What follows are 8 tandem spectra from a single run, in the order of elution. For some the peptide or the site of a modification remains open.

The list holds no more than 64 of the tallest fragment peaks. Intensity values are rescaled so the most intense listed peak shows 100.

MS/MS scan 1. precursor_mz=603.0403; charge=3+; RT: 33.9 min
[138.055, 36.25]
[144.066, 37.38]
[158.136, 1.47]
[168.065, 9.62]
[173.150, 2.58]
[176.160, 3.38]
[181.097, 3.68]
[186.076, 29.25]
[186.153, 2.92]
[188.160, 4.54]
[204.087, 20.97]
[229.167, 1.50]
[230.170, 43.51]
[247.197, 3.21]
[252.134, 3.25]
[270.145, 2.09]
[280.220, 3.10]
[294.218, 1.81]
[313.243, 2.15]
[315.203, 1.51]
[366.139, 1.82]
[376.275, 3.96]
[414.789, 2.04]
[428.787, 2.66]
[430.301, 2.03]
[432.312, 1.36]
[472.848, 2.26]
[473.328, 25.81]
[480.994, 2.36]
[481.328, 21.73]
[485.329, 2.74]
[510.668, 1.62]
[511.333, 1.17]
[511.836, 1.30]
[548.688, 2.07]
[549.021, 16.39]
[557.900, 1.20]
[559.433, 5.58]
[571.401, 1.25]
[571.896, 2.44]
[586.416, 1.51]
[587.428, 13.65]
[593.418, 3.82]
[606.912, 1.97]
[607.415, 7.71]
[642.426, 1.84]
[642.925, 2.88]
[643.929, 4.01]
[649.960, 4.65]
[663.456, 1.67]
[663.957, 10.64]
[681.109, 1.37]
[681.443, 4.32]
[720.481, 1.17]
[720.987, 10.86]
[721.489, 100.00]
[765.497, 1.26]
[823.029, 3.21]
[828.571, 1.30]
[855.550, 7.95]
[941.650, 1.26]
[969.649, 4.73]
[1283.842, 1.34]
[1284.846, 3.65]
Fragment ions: HexNAc fragment oxonium 138.055, HexNAc fragment oxonium 144.066, HexNAc-2H2O oxonium 168.065, HexNAc-H2O oxonium 186.076, HexNAc oxonium 204.087, intact tag 230.170, internal PTA-H2O 252.134, internal PTA 270.145, b1++ 294.218, HexHexNAc oxonium 366.139, y1 376.275, b4++ 428.787, y2 473.328, Y0+++ 481.328, b5++ 485.329, Y1+++ 549.021, a1 559.433, y3 586.416, b1 587.428, Y0++ 721.489, Y1++ 823.029, y6 855.550, a5 941.650, b5 969.649
Rank 1: (tmt)-K(tmt)PT(O-HexNAc1Hex1)AIPK(tmt)
Confidence in the match: high
Calculated monoisotopic mass: 1806.0959 Da
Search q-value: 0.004
Organism: Homo sapiens
Residues whose order the peaks leave open: P2-A4

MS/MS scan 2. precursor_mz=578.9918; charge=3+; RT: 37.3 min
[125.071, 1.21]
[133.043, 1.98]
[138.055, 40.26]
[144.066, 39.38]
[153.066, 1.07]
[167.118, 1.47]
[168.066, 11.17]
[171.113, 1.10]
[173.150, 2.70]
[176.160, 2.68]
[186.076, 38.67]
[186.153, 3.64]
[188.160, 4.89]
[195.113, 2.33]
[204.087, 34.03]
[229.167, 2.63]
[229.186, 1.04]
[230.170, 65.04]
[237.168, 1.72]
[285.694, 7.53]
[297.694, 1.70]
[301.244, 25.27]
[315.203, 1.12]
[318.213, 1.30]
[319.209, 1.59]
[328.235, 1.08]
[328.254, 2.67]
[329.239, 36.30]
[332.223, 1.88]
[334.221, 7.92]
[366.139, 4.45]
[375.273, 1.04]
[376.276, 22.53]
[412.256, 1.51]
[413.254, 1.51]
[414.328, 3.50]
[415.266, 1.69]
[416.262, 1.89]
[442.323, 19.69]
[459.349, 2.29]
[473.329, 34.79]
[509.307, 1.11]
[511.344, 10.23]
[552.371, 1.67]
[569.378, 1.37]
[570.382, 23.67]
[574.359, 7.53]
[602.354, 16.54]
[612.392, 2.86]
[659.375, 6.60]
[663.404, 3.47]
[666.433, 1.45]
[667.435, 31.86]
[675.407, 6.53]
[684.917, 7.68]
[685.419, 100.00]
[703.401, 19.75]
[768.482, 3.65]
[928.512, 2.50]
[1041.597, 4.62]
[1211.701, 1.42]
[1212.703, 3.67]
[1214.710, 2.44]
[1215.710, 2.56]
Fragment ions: immonium C(cam) 133.043, HexNAc fragment oxonium 138.055, HexNAc fragment oxonium 144.066, internal PP-CO 167.118, HexNAc-2H2O oxonium 168.066, HexNAc-H2O oxonium 186.076, internal PP 195.113, HexNAc oxonium 204.087, intact tag 230.170, y2++ 237.168, y3++ 285.694, a1 301.244, b1 329.239, y4++ 334.221, HexHexNAc oxonium 366.139, y1 376.276, a2 414.328, b2 442.323, y2 473.329, y3-H2O 552.371, y3 570.382, a3 574.359, b3 602.354, y4 667.435, a4 675.407, Y0++ 685.419, b4 703.401, y5 768.482, y6 928.512, y7 1041.597
Rank 1: (tmt)-VLC(cam)T(O-HexNAc1Hex1)PPPK(tmt)
Confidence in the match: high
Calculated monoisotopic mass: 1733.9527 Da
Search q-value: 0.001
Organism: Homo sapiens
Residues whose order the peaks leave open: none

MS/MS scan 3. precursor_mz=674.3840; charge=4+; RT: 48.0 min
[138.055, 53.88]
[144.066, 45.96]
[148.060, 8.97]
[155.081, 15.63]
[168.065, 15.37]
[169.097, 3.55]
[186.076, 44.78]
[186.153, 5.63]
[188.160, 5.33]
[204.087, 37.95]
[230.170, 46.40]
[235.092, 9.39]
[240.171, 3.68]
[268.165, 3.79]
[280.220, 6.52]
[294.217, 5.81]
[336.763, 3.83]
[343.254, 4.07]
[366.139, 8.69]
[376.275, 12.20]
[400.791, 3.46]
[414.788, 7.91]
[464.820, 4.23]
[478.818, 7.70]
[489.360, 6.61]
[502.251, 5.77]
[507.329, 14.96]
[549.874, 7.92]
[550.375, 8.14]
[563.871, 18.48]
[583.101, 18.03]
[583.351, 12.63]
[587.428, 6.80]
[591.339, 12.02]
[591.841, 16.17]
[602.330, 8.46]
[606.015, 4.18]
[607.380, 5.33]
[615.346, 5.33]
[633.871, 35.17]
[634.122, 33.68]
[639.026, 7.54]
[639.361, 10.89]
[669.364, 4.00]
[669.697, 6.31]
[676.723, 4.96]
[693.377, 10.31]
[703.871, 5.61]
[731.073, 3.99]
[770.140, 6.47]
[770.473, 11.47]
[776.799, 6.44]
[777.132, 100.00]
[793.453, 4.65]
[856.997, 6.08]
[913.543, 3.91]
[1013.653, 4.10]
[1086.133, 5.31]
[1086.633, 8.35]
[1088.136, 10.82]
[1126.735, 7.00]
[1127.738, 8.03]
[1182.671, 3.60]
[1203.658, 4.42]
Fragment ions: no ion series assigned
Rank 1: no reliable match

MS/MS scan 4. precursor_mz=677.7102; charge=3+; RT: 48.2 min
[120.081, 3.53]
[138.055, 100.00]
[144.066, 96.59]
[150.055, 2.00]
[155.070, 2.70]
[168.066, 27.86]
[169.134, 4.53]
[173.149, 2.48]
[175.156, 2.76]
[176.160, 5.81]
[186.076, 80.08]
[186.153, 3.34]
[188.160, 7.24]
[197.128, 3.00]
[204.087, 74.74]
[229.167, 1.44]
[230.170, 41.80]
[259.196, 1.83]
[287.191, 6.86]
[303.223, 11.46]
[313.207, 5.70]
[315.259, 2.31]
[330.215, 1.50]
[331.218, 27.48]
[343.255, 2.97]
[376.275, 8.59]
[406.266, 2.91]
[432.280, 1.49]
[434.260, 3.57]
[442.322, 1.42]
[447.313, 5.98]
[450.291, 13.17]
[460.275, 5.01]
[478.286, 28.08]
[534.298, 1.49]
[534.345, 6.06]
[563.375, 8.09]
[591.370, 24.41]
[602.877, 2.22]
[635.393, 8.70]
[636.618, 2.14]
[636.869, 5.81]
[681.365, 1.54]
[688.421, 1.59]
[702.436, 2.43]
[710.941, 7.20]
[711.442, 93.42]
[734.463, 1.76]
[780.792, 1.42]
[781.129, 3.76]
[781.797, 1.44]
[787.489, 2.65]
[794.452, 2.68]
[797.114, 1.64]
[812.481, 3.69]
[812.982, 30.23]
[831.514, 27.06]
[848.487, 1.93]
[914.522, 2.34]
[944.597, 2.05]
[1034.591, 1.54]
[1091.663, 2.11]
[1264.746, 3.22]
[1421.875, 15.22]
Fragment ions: immonium F 120.081, HexNAc fragment oxonium 138.055, HexNAc fragment oxonium 144.066, HexNAc-2H2O oxonium 168.066, internal PV-CO 169.134, HexNAc-H2O oxonium 186.076, internal PV 197.128, HexNAc oxonium 204.087, intact tag 230.170, a1 303.223, b1 331.218, y1 376.275, y2 447.313, a2 450.291, b2-H2O 460.275, b2 478.286, y3 534.345, a3 563.375, b3 591.370, y4 635.393, b4 688.421, Y0++ 711.442, y5 734.463, b5 787.489, Y1++ 812.982, y6 831.514, y7 944.597, y8 1091.663, Y0 1421.875
Rank 1: (tmt)-TFIPVTSAK(tmt) plus O-linked sugar of composition HexNAc3 (+609.238 Da), site not determined
Confidence in the match: high

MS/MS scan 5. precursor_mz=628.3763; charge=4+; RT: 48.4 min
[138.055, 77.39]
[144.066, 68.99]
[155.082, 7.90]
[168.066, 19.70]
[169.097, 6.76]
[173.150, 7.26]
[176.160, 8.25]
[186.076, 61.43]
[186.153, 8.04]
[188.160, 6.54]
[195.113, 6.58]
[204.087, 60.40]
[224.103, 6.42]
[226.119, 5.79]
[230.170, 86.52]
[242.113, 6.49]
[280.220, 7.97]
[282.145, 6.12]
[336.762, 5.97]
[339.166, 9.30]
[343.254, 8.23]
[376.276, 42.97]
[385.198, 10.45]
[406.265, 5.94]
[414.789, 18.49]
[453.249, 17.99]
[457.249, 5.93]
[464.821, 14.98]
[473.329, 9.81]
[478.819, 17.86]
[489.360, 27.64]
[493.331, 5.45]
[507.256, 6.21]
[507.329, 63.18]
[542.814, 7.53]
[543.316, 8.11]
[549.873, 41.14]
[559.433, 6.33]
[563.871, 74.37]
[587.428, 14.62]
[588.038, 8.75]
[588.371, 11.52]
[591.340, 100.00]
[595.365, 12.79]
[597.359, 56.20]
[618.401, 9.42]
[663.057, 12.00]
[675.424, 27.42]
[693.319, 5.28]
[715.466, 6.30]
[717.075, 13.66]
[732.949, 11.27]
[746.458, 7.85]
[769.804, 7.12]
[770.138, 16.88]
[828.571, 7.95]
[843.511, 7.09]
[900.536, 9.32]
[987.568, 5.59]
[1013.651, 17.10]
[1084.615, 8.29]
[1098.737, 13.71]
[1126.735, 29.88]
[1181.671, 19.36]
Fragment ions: HexNAc fragment oxonium 138.055, HexNAc fragment oxonium 144.066, internal GP 155.082, HexNAc-2H2O oxonium 168.066, internal PA 169.097, HexNAc-H2O oxonium 186.076, internal PP 195.113, HexNAc oxonium 204.087, internal PSG-H2O 224.103, internal GPA 226.119, intact tag 230.170, internal PSG 242.113, internal PPS 282.145, internal PPSG 339.166, y1 376.276, b3++ 414.789, b4++ 478.819, y2 489.360, internal PPSGPA 507.256, b5++ 507.329, y9++ 542.814, y9++ M+1 543.316, a1 559.433, b6++ 563.871, b1 587.428, y10++ 591.340, y3 618.401, y4 675.424, b10++ 732.949, y5 746.458, Y0+++ 769.804, Y0+++ M+1 770.138, b3 828.571, y6 843.511, y7 900.536, y8 987.568, b5 1013.651, y9 1084.615, a6 1098.737, b6 1126.735, y10 1181.671
Rank 1: (tmt)-K(tmt)LQQGIPPS(O-HexNAc1)GPAGELK(tmt)
Confidence in the match: high
Calculated monoisotopic mass: 2509.4724 Da
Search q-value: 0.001
Organism: Homo sapiens
Residues whose order the peaks leave open: L2-Q3

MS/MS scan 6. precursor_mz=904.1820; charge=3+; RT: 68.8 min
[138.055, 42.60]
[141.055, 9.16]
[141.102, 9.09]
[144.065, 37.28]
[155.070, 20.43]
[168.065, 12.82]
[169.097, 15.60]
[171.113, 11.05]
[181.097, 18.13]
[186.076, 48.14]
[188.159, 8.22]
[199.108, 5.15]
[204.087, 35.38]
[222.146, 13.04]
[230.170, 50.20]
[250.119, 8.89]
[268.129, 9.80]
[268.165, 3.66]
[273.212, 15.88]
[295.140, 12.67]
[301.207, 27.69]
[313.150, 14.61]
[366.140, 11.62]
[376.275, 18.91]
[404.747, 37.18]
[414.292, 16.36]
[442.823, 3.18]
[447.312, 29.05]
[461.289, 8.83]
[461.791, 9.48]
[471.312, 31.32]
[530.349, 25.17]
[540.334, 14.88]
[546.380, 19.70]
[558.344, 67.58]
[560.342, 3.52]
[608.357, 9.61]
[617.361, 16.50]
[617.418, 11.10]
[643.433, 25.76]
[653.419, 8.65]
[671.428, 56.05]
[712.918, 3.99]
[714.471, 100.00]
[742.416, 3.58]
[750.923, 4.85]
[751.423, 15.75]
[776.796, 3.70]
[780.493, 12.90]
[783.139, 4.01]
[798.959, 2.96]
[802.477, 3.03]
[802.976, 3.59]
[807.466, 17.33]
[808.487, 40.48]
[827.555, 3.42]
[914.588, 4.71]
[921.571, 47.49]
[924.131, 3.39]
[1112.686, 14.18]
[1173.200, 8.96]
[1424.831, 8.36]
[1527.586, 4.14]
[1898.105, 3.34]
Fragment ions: HexNAc fragment oxonium 138.055, internal PA-CO 141.102, HexNAc fragment oxonium 144.065, HexNAc-2H2O oxonium 168.065, internal PA 169.097, internal LG 171.113, internal PT-H2O 181.097, HexNAc-H2O oxonium 186.076, internal PT 199.108, HexNAc oxonium 204.087, intact tag 230.170, internal PAV 268.165, a1 273.212, internal PTN-H2O 295.140, b1 301.207, internal PTN 313.150, HexHexNAc oxonium 366.140, y1 376.275, b6++ 404.747, b2 414.292, y2 447.312, b7++ 461.289, b7++ M+1 461.791, b3 471.312, a4 530.349, b4-H2O 540.334, y3 546.380, b4 558.344, b9++ 560.342, b10-H2O++ 608.357, b10++ 617.361, y4 617.418, a5 643.433, b5-H2O 653.419, b5 671.428, y12++ 712.918, y5 714.471, b13-H2O++ 750.923, a6 780.493, b14-H2O++ 807.466, b6 808.487, y6 827.555, y7 914.588, b7 921.571, y9 1112.686, Y0++ 1173.200, y12 1424.831
Rank 1: (tmt)-ALGSLHLPTNPTSLPAVAK(tmt) + O-linked sugar of composition HexNAc1Hex1 (+365.132 Da) (site open)
Confidence in the match: high

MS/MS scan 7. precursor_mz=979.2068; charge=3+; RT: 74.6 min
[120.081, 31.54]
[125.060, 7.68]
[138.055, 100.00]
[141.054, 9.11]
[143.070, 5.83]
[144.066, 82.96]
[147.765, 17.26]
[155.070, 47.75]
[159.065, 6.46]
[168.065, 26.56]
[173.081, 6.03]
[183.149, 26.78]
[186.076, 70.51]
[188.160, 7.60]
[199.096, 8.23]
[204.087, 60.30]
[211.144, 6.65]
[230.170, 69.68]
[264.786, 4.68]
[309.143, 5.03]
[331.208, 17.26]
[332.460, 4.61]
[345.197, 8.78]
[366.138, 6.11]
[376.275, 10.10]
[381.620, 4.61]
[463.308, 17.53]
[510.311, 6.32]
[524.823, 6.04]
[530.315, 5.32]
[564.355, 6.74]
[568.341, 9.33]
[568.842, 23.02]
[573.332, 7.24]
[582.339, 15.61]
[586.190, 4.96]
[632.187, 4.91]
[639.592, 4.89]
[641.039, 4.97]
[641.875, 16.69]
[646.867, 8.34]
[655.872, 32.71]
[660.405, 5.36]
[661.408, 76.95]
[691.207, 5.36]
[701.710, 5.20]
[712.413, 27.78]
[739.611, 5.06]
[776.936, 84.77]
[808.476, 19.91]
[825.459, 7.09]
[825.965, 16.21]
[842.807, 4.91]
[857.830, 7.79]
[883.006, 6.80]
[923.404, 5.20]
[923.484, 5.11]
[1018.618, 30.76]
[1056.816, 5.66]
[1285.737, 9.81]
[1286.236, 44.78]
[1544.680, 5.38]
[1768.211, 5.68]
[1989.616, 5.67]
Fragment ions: immonium F 120.081, HexNAc fragment oxonium 138.055, HexNAc fragment oxonium 144.066, HexNAc-2H2O oxonium 168.065, internal PI-CO 183.149, HexNAc-H2O oxonium 186.076, HexNAc oxonium 204.087, internal PI 211.144, intact tag 230.170, y4++ 331.208, b1 345.197, HexHexNAc oxonium 366.138, y1 376.275, y2 463.308, y3 564.355, b7-H2O++ 573.332, b7++ 582.339, b8-H2O++ 646.867, b8++ 655.872, y4 661.408, b9++ 712.413, b10++ 776.936, y5 808.476, b11++ 825.459, y7 1018.618, Y0++ 1285.737
Rank 1: (tmt)-DK(tmt)ISSSSFIEPIFPTSK(tmt) and O-linked sugar of composition HexNAc1Hex1 (+365.132 Da), position not fixed by the fragments
Confidence in the match: high

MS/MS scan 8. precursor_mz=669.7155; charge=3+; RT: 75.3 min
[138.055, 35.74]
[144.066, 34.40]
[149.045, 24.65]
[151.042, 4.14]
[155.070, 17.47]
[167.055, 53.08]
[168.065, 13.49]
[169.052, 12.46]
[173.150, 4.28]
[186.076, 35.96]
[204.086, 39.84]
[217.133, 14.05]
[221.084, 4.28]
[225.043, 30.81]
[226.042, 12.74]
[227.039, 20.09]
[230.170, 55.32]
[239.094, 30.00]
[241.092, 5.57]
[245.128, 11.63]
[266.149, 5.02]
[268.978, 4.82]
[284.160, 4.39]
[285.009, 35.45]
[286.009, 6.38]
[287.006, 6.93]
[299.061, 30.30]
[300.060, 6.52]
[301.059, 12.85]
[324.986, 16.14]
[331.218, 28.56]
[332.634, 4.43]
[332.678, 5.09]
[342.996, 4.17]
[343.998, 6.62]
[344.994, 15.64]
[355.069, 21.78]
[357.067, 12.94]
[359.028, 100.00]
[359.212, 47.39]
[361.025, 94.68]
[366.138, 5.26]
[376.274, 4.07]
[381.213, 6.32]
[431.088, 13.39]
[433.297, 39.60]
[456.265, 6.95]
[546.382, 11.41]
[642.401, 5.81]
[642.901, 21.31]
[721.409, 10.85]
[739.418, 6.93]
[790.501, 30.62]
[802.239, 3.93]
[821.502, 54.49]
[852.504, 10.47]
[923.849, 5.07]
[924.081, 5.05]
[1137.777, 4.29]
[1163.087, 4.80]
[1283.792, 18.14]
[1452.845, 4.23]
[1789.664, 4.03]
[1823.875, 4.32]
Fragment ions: HexNAc fragment oxonium 138.055, HexNAc fragment oxonium 144.066, HexNAc-2H2O oxonium 168.065, HexNAc-H2O oxonium 186.076, HexNAc oxonium 204.086, intact tag 230.170, internal PVS-H2O 266.149, internal PVS 284.160, a1 331.218, b1 359.212, HexHexNAc oxonium 366.138, y1 376.274, internal PPVS 381.213, y2 433.297, b2 456.265, y3 546.382, y10++ 642.401, b5-H2O 721.409, b5 739.418, y5 790.501, Y0++ 821.502, b6 852.504, y10 1283.792
Rank 1: (tmt)-EPPVS(O-HexNAc1Hex1)LPFLGK(tmt)
Confidence in the match: high
Calculated monoisotopic mass: 2006.1229 Da
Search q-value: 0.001
Organism: Homo sapiens
Residues whose order the peaks leave open: P3-S5, P7-F8

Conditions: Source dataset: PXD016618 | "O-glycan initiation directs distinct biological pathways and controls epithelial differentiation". In terms of species, the sample is from Homo sapiens. The sample: run type: fraction series; strain: HaCaT; material: keratinocyte cell line; extract: Jacalin lectin enriched desialylated O-glycopeptides; method: TMT10plex, Orbitrap Fusion, HCD/ETD; mixed conditions: wild type, GALNT1 knockout, GALNT2 knockout, GALNT3 knockout (three clones each); fraction: high pH fraction 7. The protease here was trypsin.